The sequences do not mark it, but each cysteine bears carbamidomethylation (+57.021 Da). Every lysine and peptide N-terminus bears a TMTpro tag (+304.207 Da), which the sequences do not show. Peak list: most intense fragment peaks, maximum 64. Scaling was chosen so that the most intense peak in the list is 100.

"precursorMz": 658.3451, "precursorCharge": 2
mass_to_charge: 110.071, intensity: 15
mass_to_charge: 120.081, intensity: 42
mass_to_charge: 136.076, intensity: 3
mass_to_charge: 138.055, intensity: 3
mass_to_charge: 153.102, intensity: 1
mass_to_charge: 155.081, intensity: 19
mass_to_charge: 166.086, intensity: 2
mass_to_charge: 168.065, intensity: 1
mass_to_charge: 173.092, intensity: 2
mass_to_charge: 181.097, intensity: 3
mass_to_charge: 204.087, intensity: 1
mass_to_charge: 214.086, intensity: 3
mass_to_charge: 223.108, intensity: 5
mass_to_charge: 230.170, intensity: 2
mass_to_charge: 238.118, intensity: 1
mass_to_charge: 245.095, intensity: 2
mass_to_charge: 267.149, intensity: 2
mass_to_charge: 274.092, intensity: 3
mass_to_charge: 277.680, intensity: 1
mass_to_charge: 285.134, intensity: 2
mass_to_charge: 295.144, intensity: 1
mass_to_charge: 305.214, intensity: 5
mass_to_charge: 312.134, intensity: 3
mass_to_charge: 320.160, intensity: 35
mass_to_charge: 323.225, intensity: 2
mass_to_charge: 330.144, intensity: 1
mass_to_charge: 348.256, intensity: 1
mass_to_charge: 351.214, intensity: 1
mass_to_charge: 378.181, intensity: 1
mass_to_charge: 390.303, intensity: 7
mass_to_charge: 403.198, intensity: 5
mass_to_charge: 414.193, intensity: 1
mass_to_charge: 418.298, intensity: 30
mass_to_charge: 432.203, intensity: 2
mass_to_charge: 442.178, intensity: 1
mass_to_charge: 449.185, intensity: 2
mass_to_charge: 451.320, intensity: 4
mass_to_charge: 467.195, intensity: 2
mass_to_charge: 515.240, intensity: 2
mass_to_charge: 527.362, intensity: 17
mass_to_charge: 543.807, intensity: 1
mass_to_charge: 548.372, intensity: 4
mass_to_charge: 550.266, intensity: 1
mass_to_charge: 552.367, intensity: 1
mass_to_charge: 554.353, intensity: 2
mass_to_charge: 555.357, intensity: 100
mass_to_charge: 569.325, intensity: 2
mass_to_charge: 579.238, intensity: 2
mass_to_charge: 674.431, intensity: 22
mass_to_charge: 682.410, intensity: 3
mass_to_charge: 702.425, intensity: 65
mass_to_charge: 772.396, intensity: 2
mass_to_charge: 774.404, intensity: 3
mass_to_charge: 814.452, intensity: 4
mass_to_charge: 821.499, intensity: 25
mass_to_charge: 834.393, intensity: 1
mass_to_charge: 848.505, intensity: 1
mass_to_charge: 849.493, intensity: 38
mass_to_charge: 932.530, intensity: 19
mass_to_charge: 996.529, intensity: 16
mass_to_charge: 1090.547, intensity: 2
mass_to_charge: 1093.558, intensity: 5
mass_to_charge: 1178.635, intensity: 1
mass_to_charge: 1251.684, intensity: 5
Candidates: {"LHFFM[Oxidation]PGF": 0.99}
Cleavages seen: 7 of 7
Measured neutral mass: 1314.676 Da
Residues the ladder does not order: none
Fragment ions: [(110.07, "immonium H"), (120.08, "immonium F"), (155.08, "internal-PG"), (166.09, "y1"), (223.11, "y2"), (245.10, "internal-M[Oxidation]P"), (267.15, "internal-FF-28"), (285.13, "internal-HF"), (295.14, "internal-FF"), (305.21, "whole tag"), (320.16, "y3"), (390.30, "a1"), (403.20, "y4-64"), (418.30, "b1"), (432.20, "internal-HFF"), (442.18, "internal-FFM[Oxidation]"), (449.19, "y4-18"), (467.20, "y4"), (527.36, "a2"), (550.27, "y5-64"), (555.36, "b2"), (579.24, "internal-HFFM[Oxidation]"), (674.43, "a3"), (702.43, "b3"), (821.50, "a4"), (834.39, "y7-64"), (849.49, "b4"), (932.53, "b5-64"), (996.53, "b5")]

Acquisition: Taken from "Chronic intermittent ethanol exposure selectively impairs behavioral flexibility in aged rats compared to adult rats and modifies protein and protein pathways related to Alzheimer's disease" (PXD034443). Sample source (organism): Rattus norvegicus. The sample: material: hippocampus; time: aged (70 weeks old at start); tmt mix: ethanol gavage and water gavage rats; fraction: 20. Proteins were proteolysed with trypsin. Which instrument? Q Exactive HF.